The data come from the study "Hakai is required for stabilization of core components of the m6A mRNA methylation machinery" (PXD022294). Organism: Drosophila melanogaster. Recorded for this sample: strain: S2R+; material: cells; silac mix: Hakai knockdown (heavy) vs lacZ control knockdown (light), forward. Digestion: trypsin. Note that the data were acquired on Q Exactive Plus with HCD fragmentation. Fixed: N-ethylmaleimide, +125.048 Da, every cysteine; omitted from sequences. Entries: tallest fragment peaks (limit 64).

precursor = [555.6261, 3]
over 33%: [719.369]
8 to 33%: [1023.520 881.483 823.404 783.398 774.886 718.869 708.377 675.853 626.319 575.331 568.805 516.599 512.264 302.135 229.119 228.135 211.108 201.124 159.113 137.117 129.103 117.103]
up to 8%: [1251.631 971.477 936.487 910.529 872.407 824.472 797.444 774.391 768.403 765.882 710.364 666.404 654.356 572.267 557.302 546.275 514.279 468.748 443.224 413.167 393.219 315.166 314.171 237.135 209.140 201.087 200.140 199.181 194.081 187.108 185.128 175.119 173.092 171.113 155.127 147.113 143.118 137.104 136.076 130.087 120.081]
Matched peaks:
ion	m/z
y1	185.128
y4	443.224
y5	572.267
y6	708.377
y7	823.404
y8	936.487
y8++	468.748
y9	1023.520
y9++	512.264
y10++	568.805
y11	1251.631
y11++	626.319
y12++	675.853
y13++	719.369
y14++	783.398
b2	228.135
b3	315.166
y13-H2O++	710.364
y14-H2O++	774.391
y14-NH3++	774.886
b2-NH3	211.108
a2	200.140
internal-SV-CO	159.113
internal-SV	187.108
internal-LS	201.124
internal-DL	229.119
internal-SVD	302.135
Potential peptides: {"VQSVDLSLDK(+8.01)EGNSR(+10.01)": 0.99}
Modifications: a heavy SILAC label on K10 and a heavy SILAC label on R15 | Monoisotopic mass: 1663.8496 Da | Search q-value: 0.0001 | From protein: FI21236p1 (rump, Q9VHC7) | Organism: Drosophila melanogaster | Measured neutral mass: 1663.856 Da